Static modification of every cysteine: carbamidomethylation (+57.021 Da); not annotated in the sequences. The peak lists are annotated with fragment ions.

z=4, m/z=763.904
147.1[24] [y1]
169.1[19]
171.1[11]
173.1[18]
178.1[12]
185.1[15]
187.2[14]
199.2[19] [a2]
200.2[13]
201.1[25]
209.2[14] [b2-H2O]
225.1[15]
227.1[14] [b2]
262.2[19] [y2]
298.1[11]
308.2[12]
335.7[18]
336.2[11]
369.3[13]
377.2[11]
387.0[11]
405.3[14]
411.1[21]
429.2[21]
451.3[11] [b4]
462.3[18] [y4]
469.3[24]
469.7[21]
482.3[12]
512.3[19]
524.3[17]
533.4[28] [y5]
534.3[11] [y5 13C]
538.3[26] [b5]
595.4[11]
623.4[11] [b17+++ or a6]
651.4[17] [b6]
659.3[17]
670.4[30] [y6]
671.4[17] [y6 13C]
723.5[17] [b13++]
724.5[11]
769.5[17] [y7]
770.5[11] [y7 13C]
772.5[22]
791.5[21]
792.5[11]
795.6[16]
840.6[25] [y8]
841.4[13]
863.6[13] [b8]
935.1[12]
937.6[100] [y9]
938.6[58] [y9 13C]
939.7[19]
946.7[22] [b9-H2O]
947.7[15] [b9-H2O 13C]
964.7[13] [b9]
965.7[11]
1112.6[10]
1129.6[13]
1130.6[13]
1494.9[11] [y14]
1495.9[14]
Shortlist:
1. LLSHSLLVTLACHLPN[Ammonia-loss]DFTPAVHASLDK - 0.70
2. anything else - 0.30
Precursor neutral mass: 3051.587 Da

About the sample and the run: Protease for the digest: trypsin. Note that fragmentation was by HCD. Fragment tolerance: 0.5 m/z.